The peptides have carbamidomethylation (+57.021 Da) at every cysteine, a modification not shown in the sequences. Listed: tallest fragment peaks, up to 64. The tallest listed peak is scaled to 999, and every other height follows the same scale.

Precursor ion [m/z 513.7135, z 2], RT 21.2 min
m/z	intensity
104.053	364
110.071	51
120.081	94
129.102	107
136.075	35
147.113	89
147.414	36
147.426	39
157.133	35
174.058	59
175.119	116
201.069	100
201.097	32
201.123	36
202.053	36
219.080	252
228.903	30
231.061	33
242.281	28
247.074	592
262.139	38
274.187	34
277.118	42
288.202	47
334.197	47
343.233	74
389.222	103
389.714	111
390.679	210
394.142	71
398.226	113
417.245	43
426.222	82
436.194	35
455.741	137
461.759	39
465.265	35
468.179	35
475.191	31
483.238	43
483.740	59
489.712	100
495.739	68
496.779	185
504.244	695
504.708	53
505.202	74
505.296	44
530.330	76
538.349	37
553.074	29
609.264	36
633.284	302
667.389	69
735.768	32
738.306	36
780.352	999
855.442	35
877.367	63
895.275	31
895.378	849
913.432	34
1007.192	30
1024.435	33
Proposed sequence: MDFENQDK (0.99)
Elemental formula: C42H63N11O17S
Calculated mass: 1025.4124 Da
Bond coverage: 6 of 7
Observed mass: 1025.412 Da
Identified fragments:
104.053	364	imm(M)
110.071	51	n/a
120.081	94	imm(F)
129.102	107	y1-H2O
136.075	35	n/a
147.113	89	y1
147.414	36	n/a
147.426	39	n/a
157.133	35	n/a
174.058	59	n/a
175.119	116	n/a
201.069	100	n/a
201.097	32	n/a
201.123	36	n/a
202.053	36	n/a
219.080	252	a2
228.903	30	n/a
231.061	33	n/a
242.281	28	n/a
247.074	592	b2
262.139	38	y2
274.187	34	n/a
277.118	42	int. FE
288.202	47	n/a
334.197	47	n/a
343.233	74	n/a
389.222	103	n/a
389.714	111	n/a
390.679	210	y6^2
394.142	71	b3
398.226	113	n/a
417.245	43	n/a
426.222	82	n/a
436.194	35	n/a
455.741	137	n/a
461.759	39	n/a
465.265	35	n/a
468.179	35	n/a
475.191	31	n/a
483.238	43	n/a
483.740	59	n/a
489.712	100	n/a
495.739	68	n/a
496.779	185	n/a
504.244	695	y4
504.708	53	precursor-H2O^2
505.202	74	precursor-NH3^2
505.296	44	n/a
530.330	76	n/a
538.349	37	n/a
553.074	29	n/a
609.264	36	n/a
633.284	302	y5
667.389	69	n/a
735.768	32	n/a
738.306	36	n/a
780.352	999	y6
855.442	35	n/a
877.367	63	y7-H2O
895.275	31	n/a
895.378	849	y7
913.432	34	n/a
1007.192	30	n/a
1024.435	33	n/a

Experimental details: Conditions of this sample: run type: standard. Fragmentation was done with HCD. These are synthetic peptides, not a digest.